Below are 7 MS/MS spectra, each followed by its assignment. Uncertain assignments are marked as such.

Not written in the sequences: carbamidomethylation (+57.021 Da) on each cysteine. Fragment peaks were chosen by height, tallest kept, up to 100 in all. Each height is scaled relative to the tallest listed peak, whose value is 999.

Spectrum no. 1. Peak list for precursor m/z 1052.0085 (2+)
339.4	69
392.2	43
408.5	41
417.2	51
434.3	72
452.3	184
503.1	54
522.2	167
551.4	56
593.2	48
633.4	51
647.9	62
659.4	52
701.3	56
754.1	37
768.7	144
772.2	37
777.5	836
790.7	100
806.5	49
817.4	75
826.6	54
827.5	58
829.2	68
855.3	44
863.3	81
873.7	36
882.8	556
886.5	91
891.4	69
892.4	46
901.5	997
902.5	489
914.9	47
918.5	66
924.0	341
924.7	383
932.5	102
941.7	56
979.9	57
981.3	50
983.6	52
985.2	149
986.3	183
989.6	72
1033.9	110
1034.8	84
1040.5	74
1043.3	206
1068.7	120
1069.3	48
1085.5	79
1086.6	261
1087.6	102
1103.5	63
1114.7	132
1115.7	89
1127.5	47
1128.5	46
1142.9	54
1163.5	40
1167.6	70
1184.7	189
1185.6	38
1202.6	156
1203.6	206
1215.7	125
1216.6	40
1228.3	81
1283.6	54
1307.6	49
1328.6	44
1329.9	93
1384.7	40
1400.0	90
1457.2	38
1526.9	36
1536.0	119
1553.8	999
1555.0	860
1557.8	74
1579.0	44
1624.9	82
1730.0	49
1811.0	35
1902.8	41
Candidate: GTT(ph)PIPGALTGGVPEQTAAER
Est. probability: 90%
Lower-ranked matches: GT(ph)TPIPGALTGGVPEQTAAER, probability 5%
These differ only in where the modification sits.
Peaks accounted for for the leading candidate:
* 1553.8 = y16
* 901.5 = y8
* 777.5 = y16++
* 882.8 = y18++
* 902.5 = y8 M+1
* 924.0 = y19-H3PO4++
* 1043.3 = prec-H2O++
* 452.3 = b5-H3PO4
* 522.2 = a5
* 1202.6 = b13
* 768.7 = y16-H2O++
* 1114.7 = y11
* 1215.7 = y12
* 1115.7 = y11 M+1
* 1085.5 = b12-H2O
* 1040.5 = y10-NH3
* 989.6 = b10
* 891.4 = b10-H3PO4
* 1103.5 = b12
* 983.6 = y9-NH3
* 892.4 = b10-H3PO4 M+1
* 1328.6 = y13
* 1216.6 = y12 M+1

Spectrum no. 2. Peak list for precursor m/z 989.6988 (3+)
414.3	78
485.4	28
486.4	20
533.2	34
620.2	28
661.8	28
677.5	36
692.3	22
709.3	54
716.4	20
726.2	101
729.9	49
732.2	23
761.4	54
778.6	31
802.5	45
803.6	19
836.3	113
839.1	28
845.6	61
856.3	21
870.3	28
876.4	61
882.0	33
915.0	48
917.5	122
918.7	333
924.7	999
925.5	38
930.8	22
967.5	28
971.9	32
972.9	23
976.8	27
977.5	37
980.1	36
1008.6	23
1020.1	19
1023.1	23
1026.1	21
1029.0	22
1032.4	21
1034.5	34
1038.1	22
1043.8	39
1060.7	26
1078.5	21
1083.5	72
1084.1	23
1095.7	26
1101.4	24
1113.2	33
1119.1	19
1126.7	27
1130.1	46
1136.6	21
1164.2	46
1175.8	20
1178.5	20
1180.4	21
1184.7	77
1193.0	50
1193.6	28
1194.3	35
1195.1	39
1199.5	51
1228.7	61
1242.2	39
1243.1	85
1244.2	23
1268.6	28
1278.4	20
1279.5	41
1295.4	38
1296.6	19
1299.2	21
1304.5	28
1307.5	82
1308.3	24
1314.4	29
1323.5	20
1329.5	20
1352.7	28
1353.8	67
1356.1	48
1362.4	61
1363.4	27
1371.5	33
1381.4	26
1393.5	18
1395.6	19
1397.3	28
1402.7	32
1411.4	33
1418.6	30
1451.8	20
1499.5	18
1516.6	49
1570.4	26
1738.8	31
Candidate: KKPEPES(ph)DSDEESDDS(ph)DDSDDAPAVK
Est. probability: 50%
Lower-ranked matches: KKPEPESDS(ph)DEESDDS(ph)DDSDDAPAVK, probability 35%; KKPEPES(ph)DSDEES(ph)DDSDDSDDAPAVK, probability 10%; KKPEPESDS(ph)DEES(ph)DDSDDSDDAPAVK, probability 5%
These differ only in where the modification sits.
Peaks accounted for for the leading candidate:
* 917.5 = y9
* 836.3 = b15-H3PO4++
* 726.2 = b12++
* 1243.1 = y22++
* 1307.5 = y23++
* 414.3 = y4
* 1083.5 = b18++
* 876.4 = b7
* 1228.7 = b22-H3PO4++
* 1199.5 = y11
* 1193.0 = b21-H3PO4++
* 1516.6 = y14
* 1356.1 = y24++
* 802.5 = y8
* 677.5 = b12-H3PO4++
* 1034.5 = b18-H3PO4++
* 1418.6 = y14-H3PO4
* 485.4 = y5
* 976.8 = b17-H3PO4++
* 1101.4 = y11-H3PO4
* 1032.4 = y10
* 1078.5 = b9
* 803.6 = y8 M+1

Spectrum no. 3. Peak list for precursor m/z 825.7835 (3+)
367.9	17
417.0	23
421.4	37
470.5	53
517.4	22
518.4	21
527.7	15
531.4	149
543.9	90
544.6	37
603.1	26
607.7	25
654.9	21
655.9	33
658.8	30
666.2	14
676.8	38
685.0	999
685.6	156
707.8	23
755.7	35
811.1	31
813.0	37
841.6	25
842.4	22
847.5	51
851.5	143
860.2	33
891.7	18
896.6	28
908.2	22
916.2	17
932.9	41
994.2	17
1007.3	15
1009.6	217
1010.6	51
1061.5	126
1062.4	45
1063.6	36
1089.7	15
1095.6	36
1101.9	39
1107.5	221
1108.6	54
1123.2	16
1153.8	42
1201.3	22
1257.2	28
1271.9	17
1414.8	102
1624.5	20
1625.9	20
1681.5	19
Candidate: AASAGGGET(ph)VLLPPLPLPVQPLAAR
Est. probability: 60%
Lower-ranked matches: AAS(ph)AGGGETVLLPPLPLPVQPLAAR, probability 30%
These differ only in where the modification sits.
Peaks accounted for for the leading candidate:
* 685.0 = y13++
* 1107.5 = b12
* 1009.6 = b12-H3PO4
* 531.4 = y10++
* 851.5 = y8
* 1061.5 = y10
* 1414.8 = b15
* 1108.6 = b12 M+1
* 847.5 = y16++
* 1062.4 = y10 M+1
* 1153.8 = y24-H3PO4++
* 658.8 = b15-H3PO4++
* 896.6 = b11-H3PO4
* 1271.9 = y12

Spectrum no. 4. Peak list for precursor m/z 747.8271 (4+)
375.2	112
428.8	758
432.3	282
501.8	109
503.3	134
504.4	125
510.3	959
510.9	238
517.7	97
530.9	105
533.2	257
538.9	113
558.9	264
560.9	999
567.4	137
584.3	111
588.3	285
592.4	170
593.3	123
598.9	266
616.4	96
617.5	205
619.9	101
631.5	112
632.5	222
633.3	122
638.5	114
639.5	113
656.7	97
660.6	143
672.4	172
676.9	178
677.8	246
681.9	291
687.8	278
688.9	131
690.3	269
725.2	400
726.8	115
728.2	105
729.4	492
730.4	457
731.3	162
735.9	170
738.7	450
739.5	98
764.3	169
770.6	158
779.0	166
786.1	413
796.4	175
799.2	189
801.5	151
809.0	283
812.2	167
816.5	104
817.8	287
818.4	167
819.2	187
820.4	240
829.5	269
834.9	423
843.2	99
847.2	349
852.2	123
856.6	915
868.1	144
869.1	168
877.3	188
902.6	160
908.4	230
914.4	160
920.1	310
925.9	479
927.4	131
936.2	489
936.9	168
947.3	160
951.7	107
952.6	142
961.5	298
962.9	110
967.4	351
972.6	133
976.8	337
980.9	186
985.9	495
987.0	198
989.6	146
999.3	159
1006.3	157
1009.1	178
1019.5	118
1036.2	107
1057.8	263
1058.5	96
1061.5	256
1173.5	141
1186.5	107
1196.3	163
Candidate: (ac)-S(ph)DHEVETFESADAGASLTYPQQAGTVR
Est. probability: 70%
Lower-ranked matches: (ac)-SDHEVET(ph)FESADAGASLTYPQQAGTVR, probability 20%; (ac)-SDHEVETFES(ph)ADAGASLTYPQQAGTVR, probability 5%
These differ only in where the modification sits.
Peaks accounted for for the leading candidate:
* 560.9 = y10++
* 510.3 = y9++
* 856.6 = y8
* 428.8 = y8++
* 985.9 = b18++
* 925.9 = b17-H2O++
* 834.9 = b15++
* 786.1 = b15-H3PO4++
* 725.2 = y14++
* 920.1 = b7
* 961.5 = y19++
* 432.3 = y4
* 829.5 = b16-H3PO4++
* 690.3 = b5
* 598.9 = b9++
* 819.2 = b6
* 1196.3 = b9
* 503.3 = y5
* 1019.5 = y9
* 631.5 = y6
* 375.2 = y3

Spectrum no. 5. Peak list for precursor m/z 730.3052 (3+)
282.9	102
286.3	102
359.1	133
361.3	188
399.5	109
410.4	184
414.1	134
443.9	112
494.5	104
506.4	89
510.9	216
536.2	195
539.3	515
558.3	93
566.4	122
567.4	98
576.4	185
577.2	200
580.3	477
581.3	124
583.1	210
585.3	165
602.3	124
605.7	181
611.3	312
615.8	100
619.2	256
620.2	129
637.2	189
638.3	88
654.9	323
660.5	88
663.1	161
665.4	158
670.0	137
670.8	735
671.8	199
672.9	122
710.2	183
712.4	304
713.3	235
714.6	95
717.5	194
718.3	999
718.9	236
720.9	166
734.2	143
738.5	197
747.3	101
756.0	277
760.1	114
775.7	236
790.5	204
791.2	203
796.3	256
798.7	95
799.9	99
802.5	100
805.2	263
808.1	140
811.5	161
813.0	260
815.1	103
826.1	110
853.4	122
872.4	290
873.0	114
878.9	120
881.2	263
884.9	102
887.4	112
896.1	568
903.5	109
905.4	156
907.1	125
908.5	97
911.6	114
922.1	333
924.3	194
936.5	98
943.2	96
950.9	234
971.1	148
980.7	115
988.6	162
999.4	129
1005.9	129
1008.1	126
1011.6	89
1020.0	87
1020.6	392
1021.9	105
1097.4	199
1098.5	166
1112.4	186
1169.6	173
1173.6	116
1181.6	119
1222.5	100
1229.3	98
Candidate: AAAS(ph)PSNTTSGSGPDDLFEER
Est. probability: 65%
Lower-ranked matches: AAASPS(ph)NTTSGSGPDDLFEER, probability 20%; AAASPSNT(ph)TSGSGPDDLFEER, probability 10%
These differ only in where the modification sits.
Peaks accounted for for the leading candidate:
* 896.1 = y17-H2O++
* 539.3 = y9++
* 580.3 = y4
* 1020.6 = y8
* 654.9 = y12++
* 611.3 = y11++
* 756.0 = y14++
* 881.2 = b9
* 813.0 = y15++
* 583.1 = y10++
* 1112.4 = b12
* 1169.6 = b13
* 988.6 = y18++
* 1008.1 = b20++
* 878.9 = b18++

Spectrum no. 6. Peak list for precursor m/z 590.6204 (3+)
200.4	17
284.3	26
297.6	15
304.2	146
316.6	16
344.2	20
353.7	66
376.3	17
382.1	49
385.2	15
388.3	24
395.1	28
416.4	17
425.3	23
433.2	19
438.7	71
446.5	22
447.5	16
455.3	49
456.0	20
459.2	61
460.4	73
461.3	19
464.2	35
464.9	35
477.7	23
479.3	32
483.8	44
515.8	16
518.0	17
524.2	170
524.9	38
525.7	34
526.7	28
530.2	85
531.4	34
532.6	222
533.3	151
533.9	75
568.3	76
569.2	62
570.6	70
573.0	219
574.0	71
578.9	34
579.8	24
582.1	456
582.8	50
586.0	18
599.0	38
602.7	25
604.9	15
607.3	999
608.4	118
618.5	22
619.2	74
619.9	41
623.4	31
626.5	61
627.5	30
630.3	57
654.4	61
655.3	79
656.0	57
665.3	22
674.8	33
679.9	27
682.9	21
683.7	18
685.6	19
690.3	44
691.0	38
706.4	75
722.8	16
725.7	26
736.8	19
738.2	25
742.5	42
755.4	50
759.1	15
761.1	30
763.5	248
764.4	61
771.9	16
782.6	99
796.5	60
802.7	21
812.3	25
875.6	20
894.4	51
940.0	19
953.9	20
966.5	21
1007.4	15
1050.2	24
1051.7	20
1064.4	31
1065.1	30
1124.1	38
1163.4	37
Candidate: TS(ph)LPGSTGLLGVPDYGR
Est. probability: 40%
Lower-ranked matches: T(ph)SLPGSTGLLGVPDYGR, probability 35%; TSLPGS(ph)TGLLGVPDYGR, probability 20%
These differ only in where the modification sits.
Peaks accounted for for the leading candidate:
* 607.3 = y5
* 582.1 = b13-H3PO4++ or b12++
* 763.5 = y7
* 532.6 = b11++
* 524.2 = y10++ or b11-H2O++
* 304.2 = y5++
* 608.4 = y5 M+1
* 626.5 = b7-H3PO4
* 764.4 = y7 M+1
* 796.5 = b9-H3PO4
* 894.4 = b9
* 479.3 = b4
* 1064.4 = b11
* 623.4 = b6
* 627.5 = b7-H3PO4 M+1
* 395.1 = y3
* 284.3 = b3-H3PO4
* 966.5 = b11-H3PO4

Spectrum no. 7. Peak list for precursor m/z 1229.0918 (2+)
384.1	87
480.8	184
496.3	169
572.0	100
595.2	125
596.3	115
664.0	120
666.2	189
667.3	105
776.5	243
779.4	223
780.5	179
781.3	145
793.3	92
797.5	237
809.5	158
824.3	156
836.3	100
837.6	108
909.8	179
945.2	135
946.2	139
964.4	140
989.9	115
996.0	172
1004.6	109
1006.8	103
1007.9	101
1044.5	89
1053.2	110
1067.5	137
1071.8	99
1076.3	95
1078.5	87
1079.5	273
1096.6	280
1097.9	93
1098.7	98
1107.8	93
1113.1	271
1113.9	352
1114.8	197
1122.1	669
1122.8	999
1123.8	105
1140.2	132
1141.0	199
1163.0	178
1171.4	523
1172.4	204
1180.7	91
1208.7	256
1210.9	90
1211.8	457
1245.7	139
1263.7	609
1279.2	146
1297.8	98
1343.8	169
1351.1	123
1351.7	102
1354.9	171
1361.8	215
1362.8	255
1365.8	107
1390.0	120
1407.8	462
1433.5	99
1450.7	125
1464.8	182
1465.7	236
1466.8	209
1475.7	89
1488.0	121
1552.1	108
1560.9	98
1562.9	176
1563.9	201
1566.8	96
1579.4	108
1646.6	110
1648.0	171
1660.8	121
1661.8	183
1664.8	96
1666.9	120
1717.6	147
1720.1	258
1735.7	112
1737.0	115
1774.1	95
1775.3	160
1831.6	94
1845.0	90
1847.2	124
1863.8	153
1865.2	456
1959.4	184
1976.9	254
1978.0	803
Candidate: LAANTAAALGGANPEQTLAKIS(ph)S(ph)K
Est. probability: 99%
Peaks accounted for:
* 1263.7 = y11-H3PO4
* 1096.6 = b13
* 1079.5 = b13-NH3
* 1976.9 = b21
* 797.5 = b9
* 779.4 = b9-H2O
* 1361.8 = y11
* 1563.9 = y15-H3PO4 M+1
* 1562.9 = y15-H3PO4
* 496.3 = y4-H3PO4
* 595.2 = b7-H2O
* 1450.7 = b16
* 1660.8 = y15
* 837.6 = b10-NH3
* 1664.8 = b18
* 793.3 = y6
* 1845.0 = y17
* 1475.7 = y12
* 1044.5 = y20++
* 1078.5 = b13-H2O

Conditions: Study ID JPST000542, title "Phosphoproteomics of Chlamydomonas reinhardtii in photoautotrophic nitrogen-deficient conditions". The digest was prepared with trypsin. Mass spectrometer: LTQ Orbitrap. Low-resolution MS/MS; allow 0.5 m/z on fragment masses.